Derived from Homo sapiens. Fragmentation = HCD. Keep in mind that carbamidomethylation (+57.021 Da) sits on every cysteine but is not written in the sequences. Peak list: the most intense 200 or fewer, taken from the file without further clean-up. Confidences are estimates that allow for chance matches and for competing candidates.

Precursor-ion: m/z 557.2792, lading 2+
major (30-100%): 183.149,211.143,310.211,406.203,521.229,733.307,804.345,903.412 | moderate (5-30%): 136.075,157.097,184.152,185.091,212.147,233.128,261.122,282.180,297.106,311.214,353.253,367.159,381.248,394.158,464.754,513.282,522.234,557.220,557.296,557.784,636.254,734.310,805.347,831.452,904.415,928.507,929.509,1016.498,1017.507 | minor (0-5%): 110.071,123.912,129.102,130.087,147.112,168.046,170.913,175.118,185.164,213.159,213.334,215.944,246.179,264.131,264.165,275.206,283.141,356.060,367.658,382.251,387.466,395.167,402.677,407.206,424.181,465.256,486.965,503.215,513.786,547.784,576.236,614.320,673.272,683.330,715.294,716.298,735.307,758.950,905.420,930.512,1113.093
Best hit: PLVAPDN[+0.9840]GSSR (near certain)
Calculated monoisotopic mass: 1112.5462 Da; Explained intensity: 75%; Protein match: RELT-like protein 1 (RELL1, Q8IUW5); Neutral mass: 1112.544 Da; Order taken from the database: G8-S10
Peak assignments: 733.307: y7, 211.143: b2, 903.412: y9, 183.149: a2, 804.345: y8, 310.211: b3, 521.229: y5, 406.203: y4, 734.310: y7 isotope, 904.415: y9 isotope, 805.347: y8 isotope, 381.248: b4, 394.158: y8-NH3^2, 367.159: y7^2, 1016.498: y10, 353.253: a4, 212.147: b2 isotope, 522.234: y5 isotope, 311.214: b3 isotope, 636.254: y6, 184.152: a2 isotope, 1017.507: y10 isotope, 407.206: y4 isotope, 905.420: y9 2nd isotope, 402.677: y8^2, 503.215: y5-H2O, 367.658: y7^2 isotope, 382.251: b4 isotope, 715.294: y7-H2O, 175.118: y1, 735.307: y7 2nd isotope, 213.159: int LV, 185.164: int LV-CO